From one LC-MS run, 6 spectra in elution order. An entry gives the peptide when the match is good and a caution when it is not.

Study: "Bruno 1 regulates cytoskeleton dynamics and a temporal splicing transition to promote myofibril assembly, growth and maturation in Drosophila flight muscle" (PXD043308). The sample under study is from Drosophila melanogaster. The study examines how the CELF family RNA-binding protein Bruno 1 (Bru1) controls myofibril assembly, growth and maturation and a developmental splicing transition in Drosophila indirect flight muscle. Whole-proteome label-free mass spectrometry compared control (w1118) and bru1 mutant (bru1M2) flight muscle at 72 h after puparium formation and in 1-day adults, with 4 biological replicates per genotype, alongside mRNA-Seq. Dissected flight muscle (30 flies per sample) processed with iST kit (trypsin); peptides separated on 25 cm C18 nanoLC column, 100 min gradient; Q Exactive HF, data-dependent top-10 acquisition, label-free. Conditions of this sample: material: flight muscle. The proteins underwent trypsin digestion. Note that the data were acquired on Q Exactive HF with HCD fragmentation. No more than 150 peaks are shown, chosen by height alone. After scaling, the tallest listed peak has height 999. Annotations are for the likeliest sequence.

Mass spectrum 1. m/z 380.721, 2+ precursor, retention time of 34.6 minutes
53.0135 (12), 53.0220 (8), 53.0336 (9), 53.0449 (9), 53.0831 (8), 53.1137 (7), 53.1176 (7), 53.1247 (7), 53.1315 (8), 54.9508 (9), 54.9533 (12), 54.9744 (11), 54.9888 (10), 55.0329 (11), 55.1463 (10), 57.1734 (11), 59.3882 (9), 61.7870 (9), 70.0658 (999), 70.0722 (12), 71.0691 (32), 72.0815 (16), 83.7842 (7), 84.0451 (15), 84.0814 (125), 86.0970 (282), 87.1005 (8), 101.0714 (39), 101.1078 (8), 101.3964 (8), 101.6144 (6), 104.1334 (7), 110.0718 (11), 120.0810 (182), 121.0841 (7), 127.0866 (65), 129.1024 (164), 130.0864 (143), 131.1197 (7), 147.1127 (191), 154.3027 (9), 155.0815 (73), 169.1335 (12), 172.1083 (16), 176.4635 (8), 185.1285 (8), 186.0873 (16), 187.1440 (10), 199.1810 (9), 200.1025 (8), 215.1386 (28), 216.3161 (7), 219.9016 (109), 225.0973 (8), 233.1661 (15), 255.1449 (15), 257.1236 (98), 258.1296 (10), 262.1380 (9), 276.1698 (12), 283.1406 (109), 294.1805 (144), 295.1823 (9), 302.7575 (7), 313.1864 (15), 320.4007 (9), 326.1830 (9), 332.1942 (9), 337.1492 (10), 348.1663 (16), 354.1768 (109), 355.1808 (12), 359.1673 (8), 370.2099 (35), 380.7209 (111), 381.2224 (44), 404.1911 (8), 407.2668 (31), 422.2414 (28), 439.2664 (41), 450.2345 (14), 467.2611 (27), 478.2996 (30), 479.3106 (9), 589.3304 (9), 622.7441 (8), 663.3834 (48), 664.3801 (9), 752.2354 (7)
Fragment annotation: y1 147.1127, y2 294.1805, y3 407.2668, y4 478.2996, y6 663.3834, y6++ 332.1942, b2 155.0815, b3 283.1406, b4 354.1768, b5 467.2611, y1-H2O 129.1024, y1-NH3 130.0864, y2-H2O 276.1698, y5-NH3 589.3304, b4-NH3 337.1492, b5-NH3 450.2345, a2 127.0866, a3 255.1449, a4 326.1830, a5 439.2664, parent++ 380.7209, QA-CO internal 172.1083, AL internal 185.1285, GQ internal 186.0873, QA internal 200.1025, GQA internal 257.1236, QAL internal 313.1864, GQAL internal 370.2099, P immonium 70.0658, Q-NH3 immonium 84.0451, K-NH3 immonium 84.0814, L/I immonium 86.0970, Q immonium 101.0714, K immonium 101.1078, F immonium 120.0810, P immonium isotope 71.0691, L/I immonium isotope 87.1005, F immonium isotope 121.0841, GQA internal isotope 258.1296, y2 isotope 295.1823, b4 isotope 355.1808, parent++ isotope 381.2224
Likeliest peptide: PGQALFK [high, 99%]
Elemental formula: C36H57N9O9; Backbone bonds with an ion: 6 of 6; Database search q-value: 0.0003

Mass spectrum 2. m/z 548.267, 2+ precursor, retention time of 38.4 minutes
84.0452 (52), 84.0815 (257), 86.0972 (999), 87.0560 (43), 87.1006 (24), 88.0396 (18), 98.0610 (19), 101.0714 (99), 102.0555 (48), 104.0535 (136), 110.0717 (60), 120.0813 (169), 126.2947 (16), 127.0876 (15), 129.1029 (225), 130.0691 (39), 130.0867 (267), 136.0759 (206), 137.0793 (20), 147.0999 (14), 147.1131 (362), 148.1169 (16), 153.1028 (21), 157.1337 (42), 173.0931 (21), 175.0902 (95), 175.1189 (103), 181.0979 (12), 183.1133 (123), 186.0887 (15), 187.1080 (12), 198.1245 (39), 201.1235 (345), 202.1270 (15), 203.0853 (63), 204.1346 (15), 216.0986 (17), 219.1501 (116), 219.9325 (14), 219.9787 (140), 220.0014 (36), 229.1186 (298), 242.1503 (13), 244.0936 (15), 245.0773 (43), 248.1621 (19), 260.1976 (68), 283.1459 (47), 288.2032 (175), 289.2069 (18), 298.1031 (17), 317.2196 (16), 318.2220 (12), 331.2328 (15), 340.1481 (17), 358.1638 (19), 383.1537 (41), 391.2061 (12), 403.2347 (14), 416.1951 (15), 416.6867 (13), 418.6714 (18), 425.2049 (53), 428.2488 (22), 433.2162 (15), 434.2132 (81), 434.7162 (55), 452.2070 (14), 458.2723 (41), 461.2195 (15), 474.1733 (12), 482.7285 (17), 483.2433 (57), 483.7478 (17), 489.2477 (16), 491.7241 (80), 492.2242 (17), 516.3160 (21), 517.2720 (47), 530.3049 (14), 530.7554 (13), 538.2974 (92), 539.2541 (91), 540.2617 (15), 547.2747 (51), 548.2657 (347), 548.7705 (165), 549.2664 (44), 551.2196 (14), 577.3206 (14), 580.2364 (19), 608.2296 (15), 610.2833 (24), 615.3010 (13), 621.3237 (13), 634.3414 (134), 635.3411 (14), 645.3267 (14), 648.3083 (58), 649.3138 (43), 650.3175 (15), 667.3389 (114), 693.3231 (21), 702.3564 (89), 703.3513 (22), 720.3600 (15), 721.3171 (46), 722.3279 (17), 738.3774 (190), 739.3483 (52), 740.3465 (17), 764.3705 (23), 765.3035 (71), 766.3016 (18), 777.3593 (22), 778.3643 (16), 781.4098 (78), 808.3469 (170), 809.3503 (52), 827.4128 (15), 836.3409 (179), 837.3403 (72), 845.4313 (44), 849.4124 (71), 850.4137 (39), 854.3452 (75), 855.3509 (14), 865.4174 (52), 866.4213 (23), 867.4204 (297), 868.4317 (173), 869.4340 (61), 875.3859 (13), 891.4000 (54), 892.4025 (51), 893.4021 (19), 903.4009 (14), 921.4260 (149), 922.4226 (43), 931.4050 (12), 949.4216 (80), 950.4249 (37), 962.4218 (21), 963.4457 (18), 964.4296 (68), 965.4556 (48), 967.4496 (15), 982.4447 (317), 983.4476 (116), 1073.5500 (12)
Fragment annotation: y1 147.1131, y2 260.1976, y3 331.2328, y5 516.3160, y6 667.3389, y7 738.3774, y8 867.4204, y8++ 434.2132, y9 982.4447, y9++ 491.7241, b2 229.1186, b3 358.1638, b7 765.3035, b8 836.3409, b9 949.4216, y1-H2O 129.1029, y1-NH3 130.0867, y4-NH3 428.2488, y7-H2O 720.3600, y8-H2O 849.4124, y8-H2O++ 425.2049, y9-H2O 964.4296, b3-H2O 340.1481, a2 201.1235, a8 808.3469, a9 921.4260, parent++ 548.2657, AN internal 186.0887, DE internal 245.0773, E-H2O immonium 84.0452, K-NH3 immonium 84.0815, L/I immonium 86.0972, N immonium 87.0560, D immonium 88.0396, E immonium 102.0555, L/I immonium isotope 87.1006, y1 isotope 148.1169, a2 isotope 202.1270, y8++ isotope 434.7162, y9++ isotope 492.2242, parent++ isotope 548.7705, b7 isotope 766.3016, a8 isotope 809.3503, b8 isotope 837.3403, y8-H2O isotope 850.4137, y8 isotope 868.4317, y8 2nd isotope 869.4340, a9 isotope 922.4226, b9 isotope 950.4249, y9 isotope 983.4476
Likeliest peptide: LDEAEANALK plus a sodium ion in place of a proton (+21.982 Da), site not determined [fairly high, 90%]

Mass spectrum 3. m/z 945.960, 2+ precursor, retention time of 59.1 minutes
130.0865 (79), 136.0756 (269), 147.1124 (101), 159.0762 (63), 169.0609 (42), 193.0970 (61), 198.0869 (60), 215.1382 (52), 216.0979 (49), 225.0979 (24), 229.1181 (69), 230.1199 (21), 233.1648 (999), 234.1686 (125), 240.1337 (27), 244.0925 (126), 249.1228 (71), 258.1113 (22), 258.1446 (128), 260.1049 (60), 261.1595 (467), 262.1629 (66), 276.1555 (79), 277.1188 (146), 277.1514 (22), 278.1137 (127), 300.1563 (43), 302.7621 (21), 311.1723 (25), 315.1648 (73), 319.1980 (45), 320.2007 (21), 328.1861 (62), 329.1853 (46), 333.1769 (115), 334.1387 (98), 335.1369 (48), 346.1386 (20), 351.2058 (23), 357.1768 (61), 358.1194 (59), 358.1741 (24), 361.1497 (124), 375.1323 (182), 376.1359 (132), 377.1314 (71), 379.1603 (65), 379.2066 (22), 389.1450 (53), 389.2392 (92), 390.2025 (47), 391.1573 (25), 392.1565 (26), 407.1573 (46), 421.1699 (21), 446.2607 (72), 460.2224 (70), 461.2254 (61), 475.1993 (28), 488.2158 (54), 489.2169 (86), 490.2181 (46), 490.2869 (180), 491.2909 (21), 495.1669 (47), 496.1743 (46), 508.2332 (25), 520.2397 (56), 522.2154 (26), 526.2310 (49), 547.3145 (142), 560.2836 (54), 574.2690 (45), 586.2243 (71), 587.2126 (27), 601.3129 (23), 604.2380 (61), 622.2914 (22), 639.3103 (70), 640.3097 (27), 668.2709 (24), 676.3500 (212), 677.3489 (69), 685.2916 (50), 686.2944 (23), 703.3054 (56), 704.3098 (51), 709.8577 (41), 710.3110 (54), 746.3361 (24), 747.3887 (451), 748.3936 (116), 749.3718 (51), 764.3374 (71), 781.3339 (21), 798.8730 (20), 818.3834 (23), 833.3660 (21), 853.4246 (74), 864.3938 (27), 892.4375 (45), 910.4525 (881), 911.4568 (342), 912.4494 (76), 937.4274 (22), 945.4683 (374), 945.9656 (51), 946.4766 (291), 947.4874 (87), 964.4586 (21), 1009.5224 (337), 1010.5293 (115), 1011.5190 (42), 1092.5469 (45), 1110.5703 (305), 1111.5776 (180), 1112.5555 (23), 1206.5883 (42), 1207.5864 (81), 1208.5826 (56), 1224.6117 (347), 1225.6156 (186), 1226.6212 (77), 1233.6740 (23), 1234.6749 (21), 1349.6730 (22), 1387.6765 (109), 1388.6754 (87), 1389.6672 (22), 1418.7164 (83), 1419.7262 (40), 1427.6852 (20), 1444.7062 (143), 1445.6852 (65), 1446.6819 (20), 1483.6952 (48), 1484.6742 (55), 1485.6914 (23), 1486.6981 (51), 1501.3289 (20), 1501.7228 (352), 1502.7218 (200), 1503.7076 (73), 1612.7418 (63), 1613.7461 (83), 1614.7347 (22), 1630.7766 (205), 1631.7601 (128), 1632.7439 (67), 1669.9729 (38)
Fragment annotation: y1 147.1124, y2 276.1555, y3 389.2392, y4 490.2869, y5 676.3500, y6 747.3887, y7 910.4525, y8 1009.5224, y9 1110.5703, y10 1224.6117, y11 1387.6765, y12 1444.7062, y13 1501.7228, b2 261.1595, b3 390.2025, y1-NH3 130.0865, y2-H2O 258.1446, y7-H2O 892.4375, y9-H2O 1092.5469, y10-NH3 1207.5864, y13-H2O 1483.6952, y14-H2O 1612.7418, y14-NH3 1613.7461, b8-H2O 864.3938, b13-H2O 1484.6742, a2 233.1648, parent++ 945.9656, NT-H2O internal 198.0869, TL internal 215.1382, NT internal 216.0979, EGG internal 244.0925, FE-CO internal 249.1228, FE internal 277.1188, YN internal 278.1137, NTV internal 315.1648, FEG internal 334.1387, GYN internal 335.1369, YNT-H2O internal 361.1497, YNT internal 379.1603, GGYN internal 392.1565, EGGY internal 407.1573, YAE(cam) internal 421.1699, VYAE(cam) internal 520.2397, Y immonium 136.0756, a2 isotope 234.1686, b2 isotope 262.1629, y4 isotope 491.2909, y5 isotope 677.3489, y6 isotope 748.3936, y7 isotope 911.4568, y8 isotope 1010.5293, y9 isotope 1111.5776, y10-NH3 isotope 1208.5826, y10 isotope 1225.6156, y10 2nd isotope 1226.6212, y11 isotope 1388.6754, y11 2nd isotope 1389.6672, y13 isotope 1502.7218
Likeliest peptide: LFEGGYNTVYAE(cam)TLEK [medium, 65%] / LFEGGYNTVYAETLE(cam)K [very low, 10%] / other [very low, 25%]
The site of the modification is ambiguous.

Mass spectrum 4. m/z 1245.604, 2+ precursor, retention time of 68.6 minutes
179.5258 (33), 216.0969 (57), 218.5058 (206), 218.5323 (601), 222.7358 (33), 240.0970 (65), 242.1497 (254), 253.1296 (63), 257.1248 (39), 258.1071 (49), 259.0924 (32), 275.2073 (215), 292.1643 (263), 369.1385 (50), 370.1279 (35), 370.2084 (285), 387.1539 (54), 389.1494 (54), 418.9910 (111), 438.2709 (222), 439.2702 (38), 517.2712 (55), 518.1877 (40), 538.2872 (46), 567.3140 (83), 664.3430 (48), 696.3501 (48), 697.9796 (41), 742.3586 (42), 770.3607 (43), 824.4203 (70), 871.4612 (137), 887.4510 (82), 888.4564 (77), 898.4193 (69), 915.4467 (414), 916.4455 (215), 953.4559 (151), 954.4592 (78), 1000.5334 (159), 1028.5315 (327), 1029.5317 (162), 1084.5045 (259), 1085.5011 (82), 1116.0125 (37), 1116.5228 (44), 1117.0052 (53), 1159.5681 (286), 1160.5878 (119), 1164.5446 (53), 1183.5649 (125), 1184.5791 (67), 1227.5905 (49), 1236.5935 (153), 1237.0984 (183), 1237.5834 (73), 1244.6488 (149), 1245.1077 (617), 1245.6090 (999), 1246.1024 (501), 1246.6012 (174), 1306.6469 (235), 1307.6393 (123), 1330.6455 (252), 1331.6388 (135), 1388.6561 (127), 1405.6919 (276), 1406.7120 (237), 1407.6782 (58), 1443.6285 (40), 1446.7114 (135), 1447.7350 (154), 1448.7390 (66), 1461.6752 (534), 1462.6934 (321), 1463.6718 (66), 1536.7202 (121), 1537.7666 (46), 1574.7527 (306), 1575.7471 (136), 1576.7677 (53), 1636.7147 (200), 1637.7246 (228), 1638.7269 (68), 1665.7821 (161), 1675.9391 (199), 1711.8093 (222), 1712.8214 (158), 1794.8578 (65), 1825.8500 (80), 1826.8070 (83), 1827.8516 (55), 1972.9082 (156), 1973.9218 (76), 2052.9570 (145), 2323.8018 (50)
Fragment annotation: y2 275.2073, y3 438.2709, y4 567.3140, y5 696.3501, y6 824.4203, y7 953.4559, y8 1084.5045, y9 1183.5649, y10 1330.6455, y11 1461.6752, y12 1574.7527, y13 1711.8093, y14 1825.8500, y15 1972.9082, b2 242.1497, b3 370.2084, b4 517.2712, b5 664.3430, b7 915.4467, b8 1028.5315, b9 1159.5681, b10 1306.6469, b11 1405.6919, b13 1665.7821, y17-NH3++ 1116.0125, b7-NH3 898.4193, a7 887.4510, a8 1000.5334, parent-NH3++ 1236.5935, parent++ 1245.1077, EQ-H2O internal 240.0970, QQ internal 257.1248, EQ internal 258.1071, EE internal 259.0924, YK internal 292.1643, MEQ internal 389.1494, MEQE internal 518.1877, y3 isotope 439.2702, a7 isotope 888.4564, b7 isotope 916.4455, y7 isotope 954.4592, b8 isotope 1029.5317, y8 isotope 1085.5011, y17-NH3++ isotope 1116.5228, parent-NH3++ isotope 1237.0984, parent++ isotope 1245.6090, parent++ 2nd isotope 1246.1024, parent++ 3rd isotope 1246.6012, b10 isotope 1307.6393, y10 isotope 1331.6388, y12 isotope 1575.7471, y13 isotope 1712.8214, y15 isotope 1973.9218
Likeliest peptide: LQQFFNHIMFVMEQEEYKK selected as M+1 [high, 99%]
Elemental formula: C115H169N27O31S2; Backbone bonds with an ion: 16 of 18; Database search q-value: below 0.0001

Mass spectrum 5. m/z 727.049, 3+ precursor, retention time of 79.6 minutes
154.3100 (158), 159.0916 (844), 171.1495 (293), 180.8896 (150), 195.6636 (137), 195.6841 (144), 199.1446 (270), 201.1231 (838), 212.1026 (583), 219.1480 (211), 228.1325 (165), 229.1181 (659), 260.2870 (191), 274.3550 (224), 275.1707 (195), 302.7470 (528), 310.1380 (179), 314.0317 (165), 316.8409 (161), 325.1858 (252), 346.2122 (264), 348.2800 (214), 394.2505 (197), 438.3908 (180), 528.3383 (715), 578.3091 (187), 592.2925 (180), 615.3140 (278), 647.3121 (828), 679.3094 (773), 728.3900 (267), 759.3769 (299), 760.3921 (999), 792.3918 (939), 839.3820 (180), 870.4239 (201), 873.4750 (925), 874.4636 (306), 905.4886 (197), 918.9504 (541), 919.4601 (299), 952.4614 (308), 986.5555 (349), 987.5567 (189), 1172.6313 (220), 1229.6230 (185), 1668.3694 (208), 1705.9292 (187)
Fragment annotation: y6 647.3121, y7 760.3921, y8 873.4750, y9 986.5555, y10 1172.6313, b2 199.1446, b3 346.2122, y10-NH3++ 578.3091, a2 171.1495, PDP internal 310.1380, W immonium 159.0916, y9 isotope 987.5567
Likeliest peptide: VVFSYPDPTWLLLNAEGTR selected as M+1 [fairly high, 90%]
Elemental formula: C102H152N24O29; Backbone bonds with an ion: 7 of 18; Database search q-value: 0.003

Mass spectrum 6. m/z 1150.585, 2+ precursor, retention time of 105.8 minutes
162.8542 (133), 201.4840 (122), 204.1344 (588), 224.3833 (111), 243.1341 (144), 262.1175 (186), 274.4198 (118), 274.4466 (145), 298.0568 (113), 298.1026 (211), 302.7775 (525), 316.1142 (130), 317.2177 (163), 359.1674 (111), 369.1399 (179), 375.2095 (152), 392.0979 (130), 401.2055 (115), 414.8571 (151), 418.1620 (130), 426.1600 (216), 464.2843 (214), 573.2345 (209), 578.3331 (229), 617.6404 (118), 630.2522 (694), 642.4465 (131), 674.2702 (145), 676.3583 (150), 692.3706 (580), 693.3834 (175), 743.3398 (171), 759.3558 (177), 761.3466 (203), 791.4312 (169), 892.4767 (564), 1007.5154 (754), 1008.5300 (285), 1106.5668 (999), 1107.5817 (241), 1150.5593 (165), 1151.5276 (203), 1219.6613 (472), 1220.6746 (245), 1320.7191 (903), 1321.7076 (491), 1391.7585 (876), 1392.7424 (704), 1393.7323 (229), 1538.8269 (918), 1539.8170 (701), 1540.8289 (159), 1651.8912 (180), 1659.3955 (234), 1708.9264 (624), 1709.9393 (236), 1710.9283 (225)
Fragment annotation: y2 204.1344, y3 317.2177, y4 464.2843, y5 578.3331, y6 692.3706, y7 791.4312, y8 892.4767, y9 1007.5154, y10 1106.5668, y11 1219.6613, y12 1320.7191, y13 1391.7585, y14 1538.8269, y15 1651.8912, y16 1708.9264, b3 316.1142, b8 761.3466, b3-H2O 298.1026, b4-H2O 369.1399, b5-H2O 426.1600, b6-H2O 573.2345, b7-H2O 630.2522, b8-H2O 743.3398, NF internal 262.1175, y11 isotope 1220.6746, y14 isotope 1539.8170, y14 2nd isotope 1540.8289, y16 isotope 1709.9393, y16 2nd isotope 1710.9283
Likeliest peptide: EDAAGFGLFATIVDTVNNFIGK selected as M+1 [high, 99%]
Elemental formula: C105H159N25O33; Backbone bonds with an ion: 16 of 21; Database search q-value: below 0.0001